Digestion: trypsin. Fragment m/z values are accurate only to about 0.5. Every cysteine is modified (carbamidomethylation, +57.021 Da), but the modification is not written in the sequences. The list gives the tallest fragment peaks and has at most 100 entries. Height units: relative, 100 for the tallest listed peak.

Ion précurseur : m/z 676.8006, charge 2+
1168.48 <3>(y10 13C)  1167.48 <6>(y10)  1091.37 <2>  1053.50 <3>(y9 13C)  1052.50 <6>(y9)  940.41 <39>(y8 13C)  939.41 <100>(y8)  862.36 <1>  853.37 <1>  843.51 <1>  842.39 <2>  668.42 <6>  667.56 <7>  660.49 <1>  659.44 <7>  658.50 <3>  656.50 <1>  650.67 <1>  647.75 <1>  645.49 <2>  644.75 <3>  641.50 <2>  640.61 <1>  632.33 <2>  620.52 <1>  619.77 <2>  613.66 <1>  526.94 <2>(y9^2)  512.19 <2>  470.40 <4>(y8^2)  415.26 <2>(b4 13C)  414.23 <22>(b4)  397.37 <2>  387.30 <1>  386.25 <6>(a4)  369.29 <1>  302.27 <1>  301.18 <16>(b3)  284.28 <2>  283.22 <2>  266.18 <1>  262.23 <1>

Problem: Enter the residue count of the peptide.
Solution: 12 amino acid residues.

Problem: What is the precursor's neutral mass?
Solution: Take the m/z, subtract 1.00728, multiply what remains by 2, and you get 1351.587 Da.

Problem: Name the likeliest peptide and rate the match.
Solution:
#1 NADIPSNEDYSK: very high

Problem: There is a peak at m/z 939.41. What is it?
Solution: At m/z 939.41: y8, corresponding to the last 8 residues (PSNEDYSK), charge 1+.

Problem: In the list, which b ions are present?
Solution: b3 and b4.